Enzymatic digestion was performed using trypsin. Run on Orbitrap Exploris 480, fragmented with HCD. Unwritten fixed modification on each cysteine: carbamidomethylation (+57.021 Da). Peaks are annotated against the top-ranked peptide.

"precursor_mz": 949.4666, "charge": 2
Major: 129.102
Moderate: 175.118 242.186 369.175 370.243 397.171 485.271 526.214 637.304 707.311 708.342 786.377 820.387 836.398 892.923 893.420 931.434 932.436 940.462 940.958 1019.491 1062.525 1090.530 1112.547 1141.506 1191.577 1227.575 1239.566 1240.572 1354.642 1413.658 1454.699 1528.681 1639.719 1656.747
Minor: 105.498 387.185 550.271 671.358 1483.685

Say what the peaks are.
- 836.398: y7
- 708.342: y6
- 1112.547: y9
- 1227.575: y10
- 893.420: y14^2+i
- 1528.681: y12
- 242.186: b2
- 940.958: precursor-H2O^2+i
- 1413.658: y11
- 1656.747: y13
- 892.923: y14^2
- 637.304: y5
- 370.243: b3
- 940.462: precursor-H2O^2
- 786.377: b6
- 485.271: b4
- 931.434: b7-H2O
- 1639.719: y13-NH3
- 175.118: y1
- 1062.525: b8
- 550.271: y4

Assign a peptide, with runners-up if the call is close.
IKQDWDYLQASNNFR
Assignment confidence: 0.99

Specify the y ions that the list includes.
y1, y4, y5, y6, y7, y9, y10, y11, y12, y13 and y14.

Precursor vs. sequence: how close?
The theoretical m/z is 949.4632, which gives an error of +3.6 ppm.